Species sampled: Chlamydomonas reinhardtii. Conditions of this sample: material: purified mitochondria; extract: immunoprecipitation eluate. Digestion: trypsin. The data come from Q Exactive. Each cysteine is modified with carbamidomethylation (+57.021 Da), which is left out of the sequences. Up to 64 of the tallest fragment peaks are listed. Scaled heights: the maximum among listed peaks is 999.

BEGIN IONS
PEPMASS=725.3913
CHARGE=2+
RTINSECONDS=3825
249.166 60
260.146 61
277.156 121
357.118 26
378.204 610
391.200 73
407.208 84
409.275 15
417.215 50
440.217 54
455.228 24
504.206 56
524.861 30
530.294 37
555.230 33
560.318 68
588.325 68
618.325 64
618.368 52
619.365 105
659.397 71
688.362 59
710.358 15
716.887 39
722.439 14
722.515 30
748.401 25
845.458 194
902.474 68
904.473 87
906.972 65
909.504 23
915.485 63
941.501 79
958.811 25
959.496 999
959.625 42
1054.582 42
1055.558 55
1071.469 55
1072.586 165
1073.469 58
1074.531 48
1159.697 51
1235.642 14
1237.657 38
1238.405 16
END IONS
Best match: TLYLGGPEVLTMR, 99%
Theoretical neutral mass: 1448.7697 Da | Species: Chlamydomonas reinhardtii | Order not fixed by the main ion series: T1-L2, V9-L10, T11-R13
Fragment assignments:
ion	m/z
y3	407.208
y5	619.365
y6	748.401
y7	845.458
y8	902.474
y9	959.496
y10	1072.586
y11	1235.642
y11(2+)	618.325
b3	378.204
y9-H2O	941.501
y10-H2O	1054.582
y10-NH3	1055.558
b5-H2O	530.294
precursor-NH3(2+)	716.887
int(LY)	277.156
int(YLGG)	391.200